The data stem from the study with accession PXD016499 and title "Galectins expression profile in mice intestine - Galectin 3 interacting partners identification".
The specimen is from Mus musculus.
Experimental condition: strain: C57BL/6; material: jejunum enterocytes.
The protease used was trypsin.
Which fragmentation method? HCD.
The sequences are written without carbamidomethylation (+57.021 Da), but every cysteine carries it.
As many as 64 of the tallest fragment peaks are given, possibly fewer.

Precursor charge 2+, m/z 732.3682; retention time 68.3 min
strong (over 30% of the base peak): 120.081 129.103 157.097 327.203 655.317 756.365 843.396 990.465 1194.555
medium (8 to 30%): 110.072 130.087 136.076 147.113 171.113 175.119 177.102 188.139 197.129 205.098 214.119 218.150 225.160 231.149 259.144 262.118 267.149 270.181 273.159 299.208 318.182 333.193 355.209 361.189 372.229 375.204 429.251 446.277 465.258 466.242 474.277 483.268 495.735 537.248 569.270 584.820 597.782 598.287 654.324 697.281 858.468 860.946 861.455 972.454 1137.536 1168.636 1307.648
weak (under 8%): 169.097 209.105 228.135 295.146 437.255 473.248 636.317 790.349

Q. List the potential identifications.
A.
1) GVLGFFSTGDQHAK: high, 99%

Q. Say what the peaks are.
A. 147.113 y1 | 218.150 y2 | 355.209 y3 | 483.268 y4 | 655.317 y6 | 756.365 y7 | 843.396 y8 | 990.465 y9 | 495.735 y9 2+ | 1137.536 y10 | 569.270 y10 2+ | 1194.555 y11 | 597.782 y11 2+ | 1307.648 y12 | 654.324 y12 2+ | 157.097 b2 | 270.181 b3 | 327.203 b4 | 130.087 y1-NH3 | 465.258 y4-H2O | 466.242 y4-NH3 | 972.454 y9-H2O | 129.103 a2 | 299.208 a4 | 171.113 internal-LG | 177.102 internal-GF-CO | 205.098 internal-GF | 209.105 internal-HA | 267.149 internal-FF-CO | 295.146 internal-FF | 318.182 internal-LGF | 110.072 imm H | 120.081 imm F | 598.287 y11 2+ iso1

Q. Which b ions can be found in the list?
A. b2, b3 and b4.

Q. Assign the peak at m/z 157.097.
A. m/z 157.097: b2, the first 2 residues (GV), charge 1+.

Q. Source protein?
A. Pyrethroid hydrolase Ces2e (Ces2e, Q8BK48), residues 180 to 193.